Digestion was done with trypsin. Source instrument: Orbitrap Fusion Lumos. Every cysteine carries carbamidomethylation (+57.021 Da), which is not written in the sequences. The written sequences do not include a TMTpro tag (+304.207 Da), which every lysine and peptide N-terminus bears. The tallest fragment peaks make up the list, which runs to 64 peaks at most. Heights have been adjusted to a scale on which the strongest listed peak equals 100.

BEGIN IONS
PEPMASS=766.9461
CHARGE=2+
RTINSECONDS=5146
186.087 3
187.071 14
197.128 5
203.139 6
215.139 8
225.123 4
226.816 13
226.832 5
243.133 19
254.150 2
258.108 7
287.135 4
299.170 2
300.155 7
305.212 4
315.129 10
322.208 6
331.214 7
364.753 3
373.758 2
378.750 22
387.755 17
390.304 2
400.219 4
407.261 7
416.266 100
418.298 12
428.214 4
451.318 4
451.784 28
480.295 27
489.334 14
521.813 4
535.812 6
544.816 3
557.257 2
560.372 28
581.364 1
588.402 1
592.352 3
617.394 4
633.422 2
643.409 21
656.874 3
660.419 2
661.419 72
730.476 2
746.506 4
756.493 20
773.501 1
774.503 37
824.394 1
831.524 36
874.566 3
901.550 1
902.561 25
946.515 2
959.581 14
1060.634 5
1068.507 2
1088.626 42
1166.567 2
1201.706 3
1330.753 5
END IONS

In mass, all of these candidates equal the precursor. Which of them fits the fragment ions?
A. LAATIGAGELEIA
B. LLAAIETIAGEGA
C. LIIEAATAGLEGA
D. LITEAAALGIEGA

Option: A; peptide: LAATIGAGELEIA. Count of matched b and y ions: 12 for A, 1 for B, 2 for C and 1 for D.

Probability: 99%
Interpreted peaks: 203.14 -> y2, 418.30 -> b1, 489.33 -> b2, 560.37 -> b3, 661.42 -> b4, 774.50 -> b5, 831.52 -> b6, 902.56 -> b7, 959.58 -> b8, 1088.63 -> b9, 1201.71 -> b10, 1330.75 -> b11, 643.41 -> b4-H2O, 756.49 -> b5-H2O, 390.30 -> a1, 633.42 -> a4, 746.51 -> a5, 874.57 -> a7, 1060.63 -> a9, 186.09 -> GAG internal, 187.07 -> GE internal, 197.13 -> TI-H2O internal, 215.14 -> TI internal, 225.12 -> EL-H2O internal, 243.13 -> EL internal, 258.11 -> AGE internal, 299.17 -> IGAG internal, 300.16 -> GEL internal, 315.13 -> GAGE internal, 305.21 -> intact tag